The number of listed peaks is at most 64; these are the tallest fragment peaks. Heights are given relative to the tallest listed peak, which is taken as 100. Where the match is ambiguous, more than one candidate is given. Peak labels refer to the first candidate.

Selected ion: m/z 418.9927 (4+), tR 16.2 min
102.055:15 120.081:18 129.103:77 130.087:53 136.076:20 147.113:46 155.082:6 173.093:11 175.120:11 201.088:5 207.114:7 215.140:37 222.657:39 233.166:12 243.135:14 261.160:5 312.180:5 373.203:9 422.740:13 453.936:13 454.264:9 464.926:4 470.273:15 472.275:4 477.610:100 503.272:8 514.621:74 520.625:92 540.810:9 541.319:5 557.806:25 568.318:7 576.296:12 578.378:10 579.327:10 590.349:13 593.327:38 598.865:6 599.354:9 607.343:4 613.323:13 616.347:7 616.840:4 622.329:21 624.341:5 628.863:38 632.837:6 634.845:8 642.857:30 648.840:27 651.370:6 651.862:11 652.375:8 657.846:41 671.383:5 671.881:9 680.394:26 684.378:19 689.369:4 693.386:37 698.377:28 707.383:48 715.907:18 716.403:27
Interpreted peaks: 147.113: y1, 598.865: y10^2, 680.394: y11^2, 453.936: y11^3, 715.907: y12^2, 477.610: y12^3, 520.625: y13^3, 243.135: b2, 557.806: b9^2, 129.103: y1-H2O, 130.087: y1-NH3, 540.810: y9-NH3^2, 590.349: y10-NH3^2, 671.383: y11-H2O^2, 671.881: y11-NH3^2, 215.140: a2, 173.093: EA-CO internal, 201.088: EA internal, 470.273: RLEA internal, 102.055: E immonium, 136.076: Y immonium, 716.403: y12^2 isotope
Putative IDs:
- IEAYVRPERLEAVK [0.99]
Chemical formula: C75H125N21O22; Error: +6.5 ppm; Matched intensity: 48%; Bonds covered: 6 of 13; Precursor neutral mass: 1671.942 Da; Stretches of unproven order: V5-R9, L10-V13

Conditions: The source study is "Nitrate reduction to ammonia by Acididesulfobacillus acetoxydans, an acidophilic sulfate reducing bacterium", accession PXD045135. The sample was taken from Acididesulfobacillus acetoxydans. Sample details: strain: DSM 29876; material: cells; medium: anoxic basal medium with glycerol and yeast extract; time: mid-exponential phase; treatment: nitrate as electron acceptor (20 mM nitrate). The enzyme used for digestion was trypsin. Instrument: Orbitrap Exploris 480, HCD.